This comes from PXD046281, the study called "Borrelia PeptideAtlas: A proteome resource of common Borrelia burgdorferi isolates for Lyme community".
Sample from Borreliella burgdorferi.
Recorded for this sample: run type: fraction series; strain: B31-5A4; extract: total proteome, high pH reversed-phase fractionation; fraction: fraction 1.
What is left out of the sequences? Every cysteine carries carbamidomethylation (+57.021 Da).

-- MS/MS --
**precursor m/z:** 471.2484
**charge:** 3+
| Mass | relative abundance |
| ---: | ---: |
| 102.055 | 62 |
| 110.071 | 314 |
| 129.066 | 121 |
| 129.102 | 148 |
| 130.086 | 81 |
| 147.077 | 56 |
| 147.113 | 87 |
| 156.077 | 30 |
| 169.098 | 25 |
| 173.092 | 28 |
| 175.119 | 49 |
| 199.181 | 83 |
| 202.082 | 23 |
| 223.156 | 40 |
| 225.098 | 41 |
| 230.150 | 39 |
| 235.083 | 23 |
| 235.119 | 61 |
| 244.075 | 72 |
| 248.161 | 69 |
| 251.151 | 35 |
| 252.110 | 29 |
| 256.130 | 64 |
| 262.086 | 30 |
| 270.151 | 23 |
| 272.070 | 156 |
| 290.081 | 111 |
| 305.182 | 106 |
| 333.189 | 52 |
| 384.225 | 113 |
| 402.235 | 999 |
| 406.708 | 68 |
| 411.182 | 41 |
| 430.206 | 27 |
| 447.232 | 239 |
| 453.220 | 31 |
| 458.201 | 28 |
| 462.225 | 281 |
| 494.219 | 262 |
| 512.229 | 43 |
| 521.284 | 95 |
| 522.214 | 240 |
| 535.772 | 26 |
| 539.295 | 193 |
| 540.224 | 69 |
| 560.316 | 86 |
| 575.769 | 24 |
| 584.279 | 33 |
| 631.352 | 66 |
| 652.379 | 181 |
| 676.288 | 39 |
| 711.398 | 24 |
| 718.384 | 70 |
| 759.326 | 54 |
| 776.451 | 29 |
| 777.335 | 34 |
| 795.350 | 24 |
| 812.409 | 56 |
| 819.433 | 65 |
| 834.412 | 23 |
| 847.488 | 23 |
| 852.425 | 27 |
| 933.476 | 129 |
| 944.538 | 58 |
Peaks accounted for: H immonium 110.07, y1 175.12, a2 199.18, y3 333.19, y4-NH3 430.21, y4 447.23, y10^2+ 535.77, y5 560.32, y11-H2O^2+ 584.28, y6 631.35, y7 718.38, y8 819.43, b8-H2O 834.41, b8 852.43, y9 933.48
ID: IIN(+0.98)HNTSAINASR - high, 98%
Mods: deamidation on N3; Calculated mass: 1410.7215 Da; Error: +1.3 ppm; Explained intensity: 22%; Bond coverage: 9 of 12; Measured neutral mass: 1410.723 Da